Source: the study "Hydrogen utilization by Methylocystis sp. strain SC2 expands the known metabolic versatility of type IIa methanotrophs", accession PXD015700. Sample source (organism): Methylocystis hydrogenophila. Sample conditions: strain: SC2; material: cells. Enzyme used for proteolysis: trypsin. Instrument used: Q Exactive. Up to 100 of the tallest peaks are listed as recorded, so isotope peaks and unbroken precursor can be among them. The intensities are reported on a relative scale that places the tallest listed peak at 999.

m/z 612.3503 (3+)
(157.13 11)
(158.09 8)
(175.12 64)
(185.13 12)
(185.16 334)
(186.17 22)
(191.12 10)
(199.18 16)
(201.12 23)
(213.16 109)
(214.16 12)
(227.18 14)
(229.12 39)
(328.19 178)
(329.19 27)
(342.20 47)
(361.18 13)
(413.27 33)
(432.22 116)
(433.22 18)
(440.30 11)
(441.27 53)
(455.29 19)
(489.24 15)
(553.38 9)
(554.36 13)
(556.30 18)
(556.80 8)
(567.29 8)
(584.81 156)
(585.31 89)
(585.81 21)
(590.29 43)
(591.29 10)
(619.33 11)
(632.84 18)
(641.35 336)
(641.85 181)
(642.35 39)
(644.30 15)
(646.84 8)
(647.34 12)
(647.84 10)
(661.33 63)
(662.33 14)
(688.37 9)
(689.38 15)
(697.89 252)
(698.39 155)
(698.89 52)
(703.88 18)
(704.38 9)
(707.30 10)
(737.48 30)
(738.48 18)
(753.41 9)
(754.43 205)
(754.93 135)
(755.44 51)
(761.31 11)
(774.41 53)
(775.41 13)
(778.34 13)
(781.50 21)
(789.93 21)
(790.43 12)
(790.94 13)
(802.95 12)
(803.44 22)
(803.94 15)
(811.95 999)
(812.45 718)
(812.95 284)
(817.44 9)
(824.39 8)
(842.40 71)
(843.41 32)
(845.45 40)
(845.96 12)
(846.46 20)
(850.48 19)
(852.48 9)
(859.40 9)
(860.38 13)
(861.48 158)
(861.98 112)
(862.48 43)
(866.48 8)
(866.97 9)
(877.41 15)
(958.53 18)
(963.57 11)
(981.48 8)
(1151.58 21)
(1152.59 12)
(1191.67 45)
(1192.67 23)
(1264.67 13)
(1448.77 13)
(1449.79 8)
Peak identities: -
Hits: not identified
Measured neutral mass: 1834.029 Da